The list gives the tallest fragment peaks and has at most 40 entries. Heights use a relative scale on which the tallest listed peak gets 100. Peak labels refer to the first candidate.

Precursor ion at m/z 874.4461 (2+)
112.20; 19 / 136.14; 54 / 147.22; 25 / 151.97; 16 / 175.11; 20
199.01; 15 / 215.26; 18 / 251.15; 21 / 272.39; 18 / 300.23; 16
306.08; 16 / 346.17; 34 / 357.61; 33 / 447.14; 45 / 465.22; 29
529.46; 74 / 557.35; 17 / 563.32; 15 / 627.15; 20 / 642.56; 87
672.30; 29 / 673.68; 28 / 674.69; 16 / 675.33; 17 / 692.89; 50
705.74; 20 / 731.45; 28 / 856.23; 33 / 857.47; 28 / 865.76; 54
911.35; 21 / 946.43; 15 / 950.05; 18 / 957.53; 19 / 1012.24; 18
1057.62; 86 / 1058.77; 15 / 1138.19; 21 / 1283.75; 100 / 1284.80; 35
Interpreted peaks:
m/z 147.22: y1
m/z 251.15: b2
m/z 346.17: b3-H2O
m/z 465.22: b4
m/z 529.46: y10++
m/z 557.35: y5-H2O
m/z 642.56: y12++
m/z 692.89: y13++
m/z 731.45: y6
m/z 865.76: precursor-H2O++
m/z 1057.62: y10
m/z 1058.77: y10 iso1
m/z 1283.75: y12
m/z 1284.80: y12 iso1
Putative IDs: {"YSLTPEPGGDRTVEVK": 0.90}
PTMs: none
Chemical formula: C76H122N20O27
Theoretical neutral mass: 1746.8788 Da
Error: -0.7 ppm
Explained intensity: 53%
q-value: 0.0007
Protein match: 4-hydroxy-3-methylbut-2-en-1-yl diphosphate synthase (flavodoxin) (ispG, A0A2N9AUL0)
Organism: Methylorubrum extorquens
Measured neutral mass: 1746.878 Da

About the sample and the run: Source organism: Methylorubrum extorquens PA1. Sample details: strain: PA1; material: bacterial cells. The peptides result from digestion with trypsin. Recorded with HCD fragmentation (instrument: Orbitrap Fusion). The fragment scans are low resolution (about ±0.5 m/z).